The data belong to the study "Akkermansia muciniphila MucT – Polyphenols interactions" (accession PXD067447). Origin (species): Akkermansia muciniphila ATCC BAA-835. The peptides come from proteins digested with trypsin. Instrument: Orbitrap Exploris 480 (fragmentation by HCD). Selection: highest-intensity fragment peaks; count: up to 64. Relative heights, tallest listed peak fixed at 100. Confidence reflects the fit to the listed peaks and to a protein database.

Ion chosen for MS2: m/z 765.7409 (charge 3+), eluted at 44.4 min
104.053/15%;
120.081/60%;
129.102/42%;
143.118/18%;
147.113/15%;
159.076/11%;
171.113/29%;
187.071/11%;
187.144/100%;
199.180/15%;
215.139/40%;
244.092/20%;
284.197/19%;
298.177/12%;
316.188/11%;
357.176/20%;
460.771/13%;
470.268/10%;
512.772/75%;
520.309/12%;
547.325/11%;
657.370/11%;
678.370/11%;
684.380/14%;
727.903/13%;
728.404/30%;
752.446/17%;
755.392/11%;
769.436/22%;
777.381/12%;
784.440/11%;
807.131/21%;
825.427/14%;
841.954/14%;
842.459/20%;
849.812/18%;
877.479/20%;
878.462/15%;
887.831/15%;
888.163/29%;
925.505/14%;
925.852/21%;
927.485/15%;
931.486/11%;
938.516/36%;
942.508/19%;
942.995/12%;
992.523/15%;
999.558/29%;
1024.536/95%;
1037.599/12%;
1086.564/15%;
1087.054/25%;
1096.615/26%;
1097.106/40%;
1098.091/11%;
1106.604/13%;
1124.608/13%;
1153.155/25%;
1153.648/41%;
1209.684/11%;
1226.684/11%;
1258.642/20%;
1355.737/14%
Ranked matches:
- GEPWKVAGIVSFPGWHWLTK [very high]
PTMs: none; Molecular formula: C113H159N27O25; Theoretical neutral mass: 2294.2000 Da; Share of listed intensity explained: 34%; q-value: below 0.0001; Organism: Akkermansia muciniphila; Measured neutral mass: 2294.201 Da
Peak annotations:
1024.536 y8
512.772 y8^2+
120.081 immonium F
129.102 y1-H2O
938.516 b9
1096.615 a11
1258.642 y10
927.485 y7
147.113 y1
825.427 b8
684.380 y5
1124.608 b11
1106.604 b11-H2O
777.381 int(PGWHWL)
187.071 b2
159.076 a2
547.325 y4
Probable co-eluting peptide: TITIADTGIGMTEADLVENLGTIAHSGTKK (4+), giving b2 215.139, b3 316.188, y5 520.309, y6 657.370, y7 728.404, y10 999.558, y12 1226.684